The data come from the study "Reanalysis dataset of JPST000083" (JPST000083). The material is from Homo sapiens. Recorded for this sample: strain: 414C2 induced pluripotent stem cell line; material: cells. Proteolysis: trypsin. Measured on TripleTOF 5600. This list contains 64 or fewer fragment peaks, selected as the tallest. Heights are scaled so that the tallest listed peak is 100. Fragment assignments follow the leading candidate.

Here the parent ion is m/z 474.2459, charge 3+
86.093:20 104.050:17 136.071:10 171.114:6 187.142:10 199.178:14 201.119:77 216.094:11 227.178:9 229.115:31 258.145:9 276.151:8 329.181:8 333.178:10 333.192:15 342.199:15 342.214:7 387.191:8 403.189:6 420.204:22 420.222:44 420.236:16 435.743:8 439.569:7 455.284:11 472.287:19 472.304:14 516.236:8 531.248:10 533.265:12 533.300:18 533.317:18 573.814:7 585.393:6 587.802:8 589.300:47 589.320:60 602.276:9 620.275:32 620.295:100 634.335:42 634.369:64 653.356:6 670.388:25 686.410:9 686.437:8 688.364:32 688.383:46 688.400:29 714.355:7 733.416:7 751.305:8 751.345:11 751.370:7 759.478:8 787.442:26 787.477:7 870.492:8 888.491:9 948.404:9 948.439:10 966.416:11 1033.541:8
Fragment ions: {"y2 +EK": 276.15, "y4 +QE": 533.27, "y5 +S": 620.30, "y8 +NTM": 966.42, "b2 +DL": 229.12, "b3 +L": 342.20, "b4 +L": 455.28, "b6 +NT": 670.39, "y2-H2O": 258.15, "y3-H2O": 387.19, "y4-NH3": 516.24, "y5-H2O": 602.28, "y8-H2O": 948.40, "y9-H2O 2+": 531.25, "y10-H2O 2+": 587.80, "b6-NH3": 653.36, "internal LNT": 329.18}
Ranking:
  DLLLNTMSQEEK 0.90
PTMs: none
Chemical formula: C59H101N15O23S
Theoretical neutral mass: 1419.6915 Da
Error: +17.1 ppm
Backbone bonds with an ion: 7 of 11
Protein: DNA-dependent protein kinase catalytic subunit (PRKDC, P78527)
Species: Homo sapiens